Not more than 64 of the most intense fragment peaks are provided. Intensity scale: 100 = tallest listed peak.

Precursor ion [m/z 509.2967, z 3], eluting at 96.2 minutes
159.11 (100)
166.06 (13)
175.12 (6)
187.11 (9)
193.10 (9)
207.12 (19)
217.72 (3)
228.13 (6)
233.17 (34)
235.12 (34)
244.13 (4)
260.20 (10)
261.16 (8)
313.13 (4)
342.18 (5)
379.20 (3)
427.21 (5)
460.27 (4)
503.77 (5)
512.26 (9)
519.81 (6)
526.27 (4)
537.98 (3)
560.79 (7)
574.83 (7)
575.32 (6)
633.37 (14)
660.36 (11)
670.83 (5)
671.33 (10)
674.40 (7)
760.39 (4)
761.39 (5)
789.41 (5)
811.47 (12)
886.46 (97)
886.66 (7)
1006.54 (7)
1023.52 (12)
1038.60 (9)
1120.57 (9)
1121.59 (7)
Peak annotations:
ion	m/z
a2	233.17
y11 2+	633.37
y7	811.47
y2	260.20
y9	1038.60
b2	261.16
y6	674.40
y10-H2O 2+	574.83
y9 2+	519.81
y10-NH3 2+	575.32
internal VQN	342.18
y4	460.27
Likeliest peptide: FLVQNIHTLAELK, firm, 99%
Elemental formula: C71H116N18O19; Calculated monoisotopic mass: 1524.8664 Da; Precursor error: +1.2 ppm; Backbone bonds with an ion: 6 of 12; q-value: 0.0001; From protein: Ribosome biogenesis protein BRX1 homolog (Brix1, Q9DCA5); Taxon: Mus musculus
Further peaks fit a co-eluting peptide: SVGYPHPEWIWR, 3+, precursor 509.59. Ions: y1 175.12, b2 187.11, b3 244.13, y5 789.41, y6 886.46, y7 1023.52, y8 1120.57

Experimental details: Material from Mus musculus was analysed. Proteins were proteolysed with trypsin. Precursors were fragmented using HCD; instrument: Orbitrap Exploris 480.